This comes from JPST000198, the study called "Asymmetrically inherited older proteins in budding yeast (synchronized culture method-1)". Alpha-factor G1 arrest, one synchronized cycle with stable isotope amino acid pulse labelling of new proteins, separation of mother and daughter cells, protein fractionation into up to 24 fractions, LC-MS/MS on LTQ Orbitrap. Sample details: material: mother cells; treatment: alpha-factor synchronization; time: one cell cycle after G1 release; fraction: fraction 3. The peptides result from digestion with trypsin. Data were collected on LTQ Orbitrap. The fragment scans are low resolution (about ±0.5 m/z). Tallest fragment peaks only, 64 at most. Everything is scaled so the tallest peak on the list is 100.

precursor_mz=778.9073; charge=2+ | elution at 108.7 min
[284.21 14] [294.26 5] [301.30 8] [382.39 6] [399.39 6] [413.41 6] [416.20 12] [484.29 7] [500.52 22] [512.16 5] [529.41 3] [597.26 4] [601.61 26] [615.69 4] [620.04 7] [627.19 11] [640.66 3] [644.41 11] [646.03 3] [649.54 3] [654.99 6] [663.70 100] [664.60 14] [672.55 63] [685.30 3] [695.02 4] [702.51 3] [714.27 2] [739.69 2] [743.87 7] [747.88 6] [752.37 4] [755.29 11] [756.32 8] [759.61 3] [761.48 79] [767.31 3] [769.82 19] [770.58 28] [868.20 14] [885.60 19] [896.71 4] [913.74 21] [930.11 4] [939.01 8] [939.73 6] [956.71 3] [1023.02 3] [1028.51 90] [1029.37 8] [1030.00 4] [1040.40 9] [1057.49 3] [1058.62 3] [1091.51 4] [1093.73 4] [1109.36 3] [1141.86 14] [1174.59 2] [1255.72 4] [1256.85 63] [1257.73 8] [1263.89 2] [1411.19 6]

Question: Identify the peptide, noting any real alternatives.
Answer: WNDIDQIATSLFK(+6.02), secure

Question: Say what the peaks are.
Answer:
y3: 413.41
y4: 500.52
y5: 601.61
y6: 672.55
y8: 913.74
y9: 1028.51
y10: 1141.86
y11: 1256.85
b2: 301.30
b3: 416.20
b4: 529.41
b5: 644.41
b7: 885.60
b8: 956.71
y8-NH3: 896.71
b2-NH3: 284.21
b3-NH3: 399.39
precursor-H2O++: 769.82
y9 M+1: 1029.37

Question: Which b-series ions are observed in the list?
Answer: b2, b3, b4, b5, b7 and b8.

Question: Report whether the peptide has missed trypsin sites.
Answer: No site was missed.

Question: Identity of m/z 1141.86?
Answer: The signal at m/z 1141.86 is annotated y10: the last 10 residues (IDQIATSLFK), charge 1+.

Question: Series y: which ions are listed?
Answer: y3, y4, y5, y6, y8, y9, y10 and y11.